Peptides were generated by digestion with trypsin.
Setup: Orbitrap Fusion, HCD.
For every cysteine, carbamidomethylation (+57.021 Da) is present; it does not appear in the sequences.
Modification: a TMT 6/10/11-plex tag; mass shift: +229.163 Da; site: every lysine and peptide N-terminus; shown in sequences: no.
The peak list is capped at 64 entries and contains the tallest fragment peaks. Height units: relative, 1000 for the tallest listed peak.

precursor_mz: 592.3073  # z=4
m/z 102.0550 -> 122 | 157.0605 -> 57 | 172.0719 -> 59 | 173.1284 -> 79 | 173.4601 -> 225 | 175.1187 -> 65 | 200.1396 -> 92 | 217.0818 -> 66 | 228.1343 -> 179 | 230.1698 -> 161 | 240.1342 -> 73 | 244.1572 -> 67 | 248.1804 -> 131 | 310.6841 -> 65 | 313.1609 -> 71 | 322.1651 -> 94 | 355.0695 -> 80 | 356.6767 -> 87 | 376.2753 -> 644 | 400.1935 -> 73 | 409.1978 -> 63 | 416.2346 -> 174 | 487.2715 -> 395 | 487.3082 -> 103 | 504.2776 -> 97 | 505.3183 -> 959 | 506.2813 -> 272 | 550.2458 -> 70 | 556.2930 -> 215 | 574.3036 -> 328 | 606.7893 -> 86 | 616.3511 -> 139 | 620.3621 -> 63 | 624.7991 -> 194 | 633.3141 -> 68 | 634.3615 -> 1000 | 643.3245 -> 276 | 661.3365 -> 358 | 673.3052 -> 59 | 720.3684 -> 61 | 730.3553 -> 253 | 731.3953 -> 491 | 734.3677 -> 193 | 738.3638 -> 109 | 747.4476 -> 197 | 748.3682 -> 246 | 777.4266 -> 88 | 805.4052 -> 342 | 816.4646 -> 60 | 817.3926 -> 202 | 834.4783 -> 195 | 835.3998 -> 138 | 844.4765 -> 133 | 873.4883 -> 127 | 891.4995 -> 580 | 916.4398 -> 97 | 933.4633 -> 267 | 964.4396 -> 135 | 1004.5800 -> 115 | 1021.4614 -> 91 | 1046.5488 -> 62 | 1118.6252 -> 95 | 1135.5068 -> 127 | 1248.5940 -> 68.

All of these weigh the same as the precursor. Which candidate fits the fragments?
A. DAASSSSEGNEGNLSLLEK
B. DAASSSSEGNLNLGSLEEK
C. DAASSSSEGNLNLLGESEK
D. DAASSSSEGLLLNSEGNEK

B

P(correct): 0.99
Ion assignments: [(102.06, "immonium E"), (172.07, "GN internal"), (200.14, "NL-CO internal"), (217.08, "SE internal"), (228.13, "NL internal"), (230.17, "intact tag"), (244.16, "y2-H2O^2+"), (376.28, "y1"), (416.23, "b2"), (487.27, "b3"), (487.31, "y2-H2O"), (505.32, "y2"), (556.29, "b4-H2O"), (574.30, "b4"), (616.35, "y3-H2O"), (634.36, "y3"), (643.32, "b5-H2O"), (661.34, "b5"), (720.37, "a6"), (730.36, "b6-H2O"), (747.45, "y4"), (748.37, "b6"), (816.46, "y5-H2O"), (817.39, "b7-H2O"), (834.48, "y5"), (835.40, "b7"), (873.49, "y6-H2O"), (891.50, "y6"), (964.44, "b8"), (1004.58, "y7"), (1021.46, "b9"), (1118.63, "y8"), (1135.51, "b10"), (1248.59, "b11")]
Likely co-fragmented peptide: FEPQIQATESEIR (3+), giving y1 175.12, y4 504.28, b2 506.28, b4 731.40, y6 734.37, y7 805.41, b5 844.48, y8 933.46, y9 1046.55